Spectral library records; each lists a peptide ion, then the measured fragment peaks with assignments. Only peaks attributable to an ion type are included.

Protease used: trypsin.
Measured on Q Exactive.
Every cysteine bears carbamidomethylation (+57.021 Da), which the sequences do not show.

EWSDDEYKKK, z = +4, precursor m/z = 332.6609
102.056; 19 [a1]
129.103; 100 [y1-H2O]
130.087; 26 [y1-NH3]
136.076; 71 [Y immonium]
147.113; 23 [y1]
159.092; 20 [W immonium]
257.197; 9 [y2-H2O]
258.181; 2 [y2-NH3]
275.207; 11 [y2]
283.687; 5 [y4²⁺]
298.120; 15 [b2-H2O]
403.303; 4 [y3]
405.722; 5 [y6²⁺]
566.366; 4 [y4]
677.398; 20 [y5-H2O]
925.471; 3 [y7]
Est. probability: 0.99

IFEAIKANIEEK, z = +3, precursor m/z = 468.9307
120.081; 100 [F immonium]
129.103; 68 [y1-H2O]
130.087; 15 [y1-NH3]
147.113; 15 [y1]
203.103; 10 [y3²⁺]
233.165; 20 [a2]
258.146; 11 [y2-H2O]
261.159; 3 [b2]
276.155; 7 [y2]
299.172; 3 [int ANI]
348.156; 7 [int FEA]
387.191; 7 [y3-H2O]
416.231; 5 [y7²⁺]
703.362; 15 [y6]
831.458; 12 [y7]
Est. probability: 0.99

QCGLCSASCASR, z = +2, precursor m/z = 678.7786
101.071; 12 [a1]
112.088; 4 [R-NH3 immonium]
133.043; 25 [C(cam) immonium]
159.077; 3 [int SA]
175.119; 21 [y1]
218.061; 3 [int CG]
220.076; 3 [int CS-CO]
232.075; 3 [int CA]
245.124; 5 [y2-NH3]
248.069; 3 [int CS]
261.102; 5 [a2]
271.086; 10 [b2-H2O]
272.070; 14 [b2-NH3]
289.096; 10 [b2]
301.098; 3 [int CSA-H2O]
316.162; 3 [y3-NH3]
319.108; 4 [int CSA]
328.109; 6 [b3-H2O]
329.091; 50 [b3-NH3]
331.145; 5 [int CGL]
333.190; 4 [y3]
346.118; 6 [b3]
440.674; 3 [y8-H2O²⁺]
441.189; 2 [b4-H2O]
442.178; 8 [b4-NH3]
493.221; 5 [y4]
580.254; 26 [y5]
651.292; 28 [y6]
720.309; 3 [y7-H2O]
738.321; 68 [y7]
880.342; 4 [y8-H2O]
881.327; 5 [y8-NH3]
898.354; 100 [y8]
1011.429; 5 [y9]
1068.461; 79 [y10]
1228.496; 4 [y11]
Est. probability: 0.99